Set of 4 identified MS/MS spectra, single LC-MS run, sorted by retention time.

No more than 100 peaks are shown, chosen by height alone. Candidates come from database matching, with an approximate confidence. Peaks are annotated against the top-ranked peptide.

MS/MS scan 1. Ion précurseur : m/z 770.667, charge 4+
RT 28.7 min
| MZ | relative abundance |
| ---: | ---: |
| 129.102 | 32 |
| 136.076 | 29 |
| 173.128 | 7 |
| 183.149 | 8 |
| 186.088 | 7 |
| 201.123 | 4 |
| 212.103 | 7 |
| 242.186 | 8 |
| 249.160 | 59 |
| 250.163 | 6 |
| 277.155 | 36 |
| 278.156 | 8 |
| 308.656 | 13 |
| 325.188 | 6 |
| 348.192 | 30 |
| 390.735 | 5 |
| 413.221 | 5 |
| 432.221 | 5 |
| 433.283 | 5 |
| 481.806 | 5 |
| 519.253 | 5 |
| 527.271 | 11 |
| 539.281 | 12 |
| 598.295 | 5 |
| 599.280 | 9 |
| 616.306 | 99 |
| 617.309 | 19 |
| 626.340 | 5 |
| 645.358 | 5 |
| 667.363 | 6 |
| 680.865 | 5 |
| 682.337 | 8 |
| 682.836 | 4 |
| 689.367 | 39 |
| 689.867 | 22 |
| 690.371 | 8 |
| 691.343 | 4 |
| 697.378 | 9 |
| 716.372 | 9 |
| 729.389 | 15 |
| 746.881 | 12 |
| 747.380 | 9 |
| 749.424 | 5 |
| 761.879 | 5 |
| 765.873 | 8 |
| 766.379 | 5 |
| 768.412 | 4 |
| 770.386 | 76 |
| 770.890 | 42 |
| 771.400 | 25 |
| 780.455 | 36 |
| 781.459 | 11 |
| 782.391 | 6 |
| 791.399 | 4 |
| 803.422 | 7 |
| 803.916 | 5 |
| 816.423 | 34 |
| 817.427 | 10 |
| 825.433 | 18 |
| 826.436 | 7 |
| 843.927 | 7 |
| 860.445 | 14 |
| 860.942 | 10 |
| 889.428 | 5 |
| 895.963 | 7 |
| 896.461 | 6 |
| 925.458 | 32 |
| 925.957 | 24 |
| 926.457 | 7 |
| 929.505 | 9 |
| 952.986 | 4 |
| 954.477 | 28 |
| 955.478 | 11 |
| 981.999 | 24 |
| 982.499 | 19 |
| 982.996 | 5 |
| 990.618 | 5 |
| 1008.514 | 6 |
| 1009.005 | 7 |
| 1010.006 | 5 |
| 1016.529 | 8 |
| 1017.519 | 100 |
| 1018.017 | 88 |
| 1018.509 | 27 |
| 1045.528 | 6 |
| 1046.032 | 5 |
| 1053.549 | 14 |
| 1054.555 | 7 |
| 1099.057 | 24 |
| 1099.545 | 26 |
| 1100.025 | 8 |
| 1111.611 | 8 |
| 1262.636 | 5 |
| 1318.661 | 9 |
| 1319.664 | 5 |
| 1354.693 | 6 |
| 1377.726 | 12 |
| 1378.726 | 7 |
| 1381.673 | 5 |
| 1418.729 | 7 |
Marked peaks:
y3: 413.221
y4: 527.271
y5: 626.340
y6: 697.378
y7: 768.412
y8: 825.433
y9: 954.477
y10: 1053.549
y13: 1377.726
y13(2+): 689.367
y14(2+): 746.881
y15(2+): 803.422
y16(2+): 860.445
y17(2+): 895.963
y18(2+): 952.986
y20(2+): 1045.528
b2: 242.186
b7: 780.455
b7(2+): 390.735
b12(2+): 645.358
b14-NH3(2+): 729.389
int PNL: 325.188
int PELAQ: 539.281
y13(2+) 13C: 689.867
y13(2+) 13C2: 690.371
y14(2+) 13C: 747.380
b7 13C: 781.459
y8 13C: 826.436
y16(2+) 13C: 860.942
y17(2+) 13C: 896.461
y9 13C: 955.478
y20(2+) 13C: 1046.032
y10 13C: 1054.555
y13 13C: 1378.726
Peptide call: LKPELAQPIANNANLDPNLVEGAAVNHTR
How sure: almost certain
Elemental formula: C133H219N41O43; Theoretical neutral mass: 3078.6210 Da; Explained intensity: 25%; Source protein: DNA 3'-5' helicase (Celly_2771, F0RB11); Residues the ladder does not order: L1-K2, P3-Q7, P8-I9, A10-N11, P17-L19, H27-R29

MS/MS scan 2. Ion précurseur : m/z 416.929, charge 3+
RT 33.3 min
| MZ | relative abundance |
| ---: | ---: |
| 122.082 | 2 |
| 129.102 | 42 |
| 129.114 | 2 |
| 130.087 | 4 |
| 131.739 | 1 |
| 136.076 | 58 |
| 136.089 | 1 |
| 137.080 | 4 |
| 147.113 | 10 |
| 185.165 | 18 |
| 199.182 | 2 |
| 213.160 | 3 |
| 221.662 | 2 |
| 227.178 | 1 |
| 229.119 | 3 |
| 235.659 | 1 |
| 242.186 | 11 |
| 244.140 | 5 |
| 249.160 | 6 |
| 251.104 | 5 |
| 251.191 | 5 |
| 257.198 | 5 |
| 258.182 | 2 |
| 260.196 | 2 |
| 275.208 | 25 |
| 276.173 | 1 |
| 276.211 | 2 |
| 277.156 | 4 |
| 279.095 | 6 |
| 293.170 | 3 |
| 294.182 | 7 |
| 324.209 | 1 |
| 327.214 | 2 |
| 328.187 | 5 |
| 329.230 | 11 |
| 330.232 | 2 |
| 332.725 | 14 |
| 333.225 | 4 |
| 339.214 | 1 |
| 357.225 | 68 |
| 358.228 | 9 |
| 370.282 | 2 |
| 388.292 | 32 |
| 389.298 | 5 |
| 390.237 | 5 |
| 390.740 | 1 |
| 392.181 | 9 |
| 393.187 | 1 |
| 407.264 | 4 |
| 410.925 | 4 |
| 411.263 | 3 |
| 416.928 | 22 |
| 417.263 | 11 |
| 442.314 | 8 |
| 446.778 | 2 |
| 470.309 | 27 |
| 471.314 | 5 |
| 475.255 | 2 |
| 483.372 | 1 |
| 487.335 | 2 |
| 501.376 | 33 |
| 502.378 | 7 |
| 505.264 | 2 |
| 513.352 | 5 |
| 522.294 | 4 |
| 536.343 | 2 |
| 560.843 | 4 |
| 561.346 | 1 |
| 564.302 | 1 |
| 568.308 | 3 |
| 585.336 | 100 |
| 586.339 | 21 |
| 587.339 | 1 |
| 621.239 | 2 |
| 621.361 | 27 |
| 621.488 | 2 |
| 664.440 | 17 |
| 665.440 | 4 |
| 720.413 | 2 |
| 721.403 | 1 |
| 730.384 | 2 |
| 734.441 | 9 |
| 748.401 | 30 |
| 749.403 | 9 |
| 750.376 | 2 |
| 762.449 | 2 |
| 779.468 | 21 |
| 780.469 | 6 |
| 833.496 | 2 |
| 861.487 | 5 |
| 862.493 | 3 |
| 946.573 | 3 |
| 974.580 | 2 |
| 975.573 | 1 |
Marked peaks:
y1: 147.113
y2: 275.208
y3: 388.292
y4: 501.376
y4(2+): 251.191
y5: 664.440
y5(2+): 332.725
y6: 779.468
y6(2+): 390.237
y7(2+): 446.778
b2: 244.140
b3: 357.225
b4: 470.309
b4(2+): 235.659
b5: 585.336
b5(2+): 293.170
b6: 748.401
b7: 861.487
y1-H2O: 129.102
y1-NH3: 130.087
y2-H2O: 257.198
y2-NH3: 258.182
y3-H2O: 370.282
y5-NH3(2+): 324.209
b3-H2O: 339.214
b5-NH3: 568.308
b6-H2O: 730.384
a1: 129.114
a3: 329.230
a4: 442.314
parent-H2O(3+): 410.925
parent(3+): 416.928
int LL-CO: 199.182
int LL: 227.178
int LD: 229.119
int IK: 242.186
int YL-CO: 249.160
int DY-CO: 251.104
int YL: 277.156
int DY: 279.095
int LDY: 392.181
int LLDY: 505.264
immonium Y: 136.076
immonium Y 13C: 137.080
y2 13C: 276.211
a3 13C: 330.232
y5(2+) 13C: 333.225
b3 13C: 358.228
y3 13C: 389.298
y6(2+) 13C: 390.740
int LDY 13C: 393.187
parent-H2O(3+) 13C: 411.263
parent(3+) 13C: 417.263
b4 13C: 471.314
y4 13C: 502.378
b5 13C: 586.339
b5 13C2: 587.339
y5 13C: 665.440
b6 13C: 749.403
y6 13C: 780.469
b7 13C: 862.493
Peptide call: RSLLDYLIKK
How sure: almost certain
Elemental formula: C58H101N15O15; Theoretical neutral mass: 1247.7602 Da; Explained intensity: 85%; Source protein: Small ribosomal subunit protein uS15 (rpsO, F0RB85); Residues the ladder does not order: R1-S2

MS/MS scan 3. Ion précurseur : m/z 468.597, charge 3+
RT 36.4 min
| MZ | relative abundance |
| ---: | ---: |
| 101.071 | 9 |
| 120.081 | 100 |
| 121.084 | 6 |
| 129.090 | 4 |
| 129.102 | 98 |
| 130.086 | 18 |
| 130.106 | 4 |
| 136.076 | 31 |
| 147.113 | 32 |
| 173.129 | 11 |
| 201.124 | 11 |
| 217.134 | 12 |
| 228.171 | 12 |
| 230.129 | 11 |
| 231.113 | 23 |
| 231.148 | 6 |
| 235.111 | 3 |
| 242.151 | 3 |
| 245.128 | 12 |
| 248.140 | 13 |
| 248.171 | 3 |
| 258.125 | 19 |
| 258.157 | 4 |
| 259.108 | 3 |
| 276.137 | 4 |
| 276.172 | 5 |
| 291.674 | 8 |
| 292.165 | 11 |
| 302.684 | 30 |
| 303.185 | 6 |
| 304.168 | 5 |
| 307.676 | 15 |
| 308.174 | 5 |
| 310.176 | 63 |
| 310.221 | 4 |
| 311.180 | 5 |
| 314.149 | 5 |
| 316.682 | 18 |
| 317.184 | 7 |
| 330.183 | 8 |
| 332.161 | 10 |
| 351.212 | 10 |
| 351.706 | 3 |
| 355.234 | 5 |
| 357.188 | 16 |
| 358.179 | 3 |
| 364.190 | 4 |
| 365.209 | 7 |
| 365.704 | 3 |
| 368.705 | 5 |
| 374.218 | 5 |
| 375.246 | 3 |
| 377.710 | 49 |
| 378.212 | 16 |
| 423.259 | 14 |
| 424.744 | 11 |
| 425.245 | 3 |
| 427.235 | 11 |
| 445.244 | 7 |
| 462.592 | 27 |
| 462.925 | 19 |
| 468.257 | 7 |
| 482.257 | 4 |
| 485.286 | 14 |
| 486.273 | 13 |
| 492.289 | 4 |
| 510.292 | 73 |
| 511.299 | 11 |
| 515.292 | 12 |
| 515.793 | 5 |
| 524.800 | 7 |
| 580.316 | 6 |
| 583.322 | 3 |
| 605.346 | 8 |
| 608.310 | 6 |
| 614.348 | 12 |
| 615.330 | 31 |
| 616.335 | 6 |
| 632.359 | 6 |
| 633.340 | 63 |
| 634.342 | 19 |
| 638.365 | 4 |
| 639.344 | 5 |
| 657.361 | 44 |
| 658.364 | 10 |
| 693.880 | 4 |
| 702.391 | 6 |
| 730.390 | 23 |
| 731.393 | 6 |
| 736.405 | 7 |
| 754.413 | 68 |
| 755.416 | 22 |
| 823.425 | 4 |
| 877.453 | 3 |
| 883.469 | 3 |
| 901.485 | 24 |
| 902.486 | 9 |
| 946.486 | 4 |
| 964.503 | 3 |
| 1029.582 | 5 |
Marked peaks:
y1: 147.113
y2: 310.176
y3: 423.259
y4: 510.292
y5: 657.361
y6: 754.413
y6(2+): 377.710
y7: 901.485
y8: 1029.582
y8(2+): 515.292
y10(2+): 638.365
b2: 276.137
b6(2+): 374.218
y1-H2O: 129.102
y1-NH3: 130.086
y2-H2O: 292.165
y4-H2O: 492.289
y5-H2O: 639.344
y6-H2O: 736.405
y6-H2O(2+): 368.705
y7-H2O: 883.469
b2-H2O: 258.125
b2-NH3: 259.108
b3-H2O: 357.188
b3-NH3: 358.179
b4-H2O: 485.286
b4-NH3: 486.273
b5-H2O: 632.359
b5-NH3: 633.340
b5-H2O(2+): 316.682
b6-NH3: 730.390
b6-H2O(2+): 365.209
b6-NH3(2+): 365.704
b7-NH3: 877.453
b8-NH3: 964.503
b8-H2O(2+): 482.257
a1: 101.071
a2: 248.140
parent-H2O(3+): 462.592
parent(2+): 702.391
int SI-CO: 173.129
int SI: 201.124
int FP-CO: 217.134
int VK: 228.171
int FP: 245.128
int KF: 276.172
int PFS-H2O: 314.149
int PFS: 332.161
int PFSI: 445.244
int PFSIY: 608.310
immonium F: 120.081
immonium Y: 136.076
immonium F 13C: 121.084
y1-H2O 13C: 130.106
y2 13C: 311.180
b5-H2O(2+) 13C: 317.184
y6(2+) 13C: 378.212
parent-H2O(3+) 13C: 462.925
y4 13C: 511.299
y8(2+) 13C: 515.793
b5-NH3 13C: 634.342
y5 13C: 658.364
b6-NH3 13C: 731.393
y6 13C: 755.416
y7 13C: 902.486
Peptide call: QFVKFPFSIYK
How sure: almost certain
Elemental formula: C72H102N14O15; Theoretical neutral mass: 1402.7649 Da; Explained intensity: 81%; Source protein: GTP cyclohydrolase (Celly_2723, F0RAH7); Residues the ladder does not order: none

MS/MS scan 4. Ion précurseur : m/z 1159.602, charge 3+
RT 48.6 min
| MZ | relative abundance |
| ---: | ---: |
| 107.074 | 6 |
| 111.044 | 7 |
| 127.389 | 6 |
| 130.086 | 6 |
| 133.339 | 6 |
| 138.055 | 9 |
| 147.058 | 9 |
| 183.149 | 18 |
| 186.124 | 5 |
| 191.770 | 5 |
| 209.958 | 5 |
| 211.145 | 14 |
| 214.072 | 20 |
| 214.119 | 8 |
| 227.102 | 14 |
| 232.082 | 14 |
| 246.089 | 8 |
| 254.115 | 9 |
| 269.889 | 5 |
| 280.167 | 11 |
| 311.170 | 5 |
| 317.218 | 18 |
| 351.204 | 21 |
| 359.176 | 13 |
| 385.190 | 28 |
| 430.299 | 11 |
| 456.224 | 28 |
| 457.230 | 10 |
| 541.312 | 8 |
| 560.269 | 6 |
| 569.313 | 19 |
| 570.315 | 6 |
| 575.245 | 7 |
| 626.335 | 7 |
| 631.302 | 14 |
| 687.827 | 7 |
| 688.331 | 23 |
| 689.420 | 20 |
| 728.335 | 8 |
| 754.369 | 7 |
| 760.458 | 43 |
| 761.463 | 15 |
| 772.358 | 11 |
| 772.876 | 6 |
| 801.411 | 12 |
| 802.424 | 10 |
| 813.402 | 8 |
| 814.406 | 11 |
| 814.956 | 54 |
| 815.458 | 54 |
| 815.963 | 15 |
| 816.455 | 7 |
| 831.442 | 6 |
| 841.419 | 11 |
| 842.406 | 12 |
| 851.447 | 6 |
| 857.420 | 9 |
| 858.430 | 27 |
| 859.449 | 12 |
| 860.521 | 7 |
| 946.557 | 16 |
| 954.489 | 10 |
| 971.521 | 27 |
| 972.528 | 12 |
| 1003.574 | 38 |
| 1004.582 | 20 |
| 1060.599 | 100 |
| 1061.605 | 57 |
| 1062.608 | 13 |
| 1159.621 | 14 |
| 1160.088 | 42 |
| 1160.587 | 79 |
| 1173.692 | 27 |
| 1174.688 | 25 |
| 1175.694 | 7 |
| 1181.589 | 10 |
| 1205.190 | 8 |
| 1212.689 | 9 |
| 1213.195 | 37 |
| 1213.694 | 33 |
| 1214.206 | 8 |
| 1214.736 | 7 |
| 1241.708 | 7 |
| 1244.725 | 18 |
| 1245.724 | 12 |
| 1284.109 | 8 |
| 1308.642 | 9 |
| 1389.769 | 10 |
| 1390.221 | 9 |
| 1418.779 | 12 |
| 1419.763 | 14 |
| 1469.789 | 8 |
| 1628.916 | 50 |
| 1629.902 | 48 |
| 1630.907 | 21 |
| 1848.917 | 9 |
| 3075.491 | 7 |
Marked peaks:
y3: 317.218
y4: 430.299
y7: 689.420
y8: 760.458
y10: 946.557
y11: 1003.574
y12: 1060.599
y13: 1173.692
y14: 1244.725
y15: 1418.779
y17: 1628.916
y17(2+): 814.956
b5: 560.269
b6: 631.302
b8: 858.430
b9: 971.521
b18: 1848.917
y1-NH3: 130.086
b7-NH3: 728.335
b8-NH3: 841.419
b9-NH3: 954.489
int LP-CO: 183.149
int LP: 211.145
int PE: 227.102
int C[+71.0371]A: 246.089
int IC[+71.0371]A: 359.176
int PIC[+71.0371]: 385.190
int PIC[+71.0371]AL: 569.313
int PEYAN: 575.245
int PIC[+71.0371]ALG: 626.335
int PEYANI: 688.331
int PIC[+71.0371]AL 13C: 570.315
y8 13C: 761.463
y17(2+) 13C: 815.458
y17(2+) 13C2: 815.963
b9 13C: 972.528
y11 13C: 1004.582
y12 13C: 1061.605
y12 13C2: 1062.608
y13 13C: 1174.688
y13 13C2: 1175.694
y14 13C: 1245.724
Peptide call: GLPEYANILSEDGTTTSVPIC[+71.0371]ALGGSVATSALGLK
How sure: highly likely
Source protein: Carboxypeptidase Q (Celly_0137, F0RG12)

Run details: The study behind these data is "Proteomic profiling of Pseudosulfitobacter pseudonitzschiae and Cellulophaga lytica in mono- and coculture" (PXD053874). Species in the dataset: Cellulophaga lytica and Pseudosulfitobacter pseudonitzschiae. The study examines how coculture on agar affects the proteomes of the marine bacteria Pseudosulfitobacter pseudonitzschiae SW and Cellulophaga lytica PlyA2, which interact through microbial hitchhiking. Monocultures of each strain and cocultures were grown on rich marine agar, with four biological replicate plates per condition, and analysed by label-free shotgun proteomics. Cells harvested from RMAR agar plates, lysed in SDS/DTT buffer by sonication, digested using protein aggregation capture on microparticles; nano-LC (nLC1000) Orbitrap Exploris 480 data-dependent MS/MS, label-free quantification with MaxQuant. Conditions of this sample: material: cells from agar colonies; medium: RMAR agar (1.2% agar). Proteolytic enzyme: trypsin. Run on Orbitrap Exploris 480, fragmented with HCD.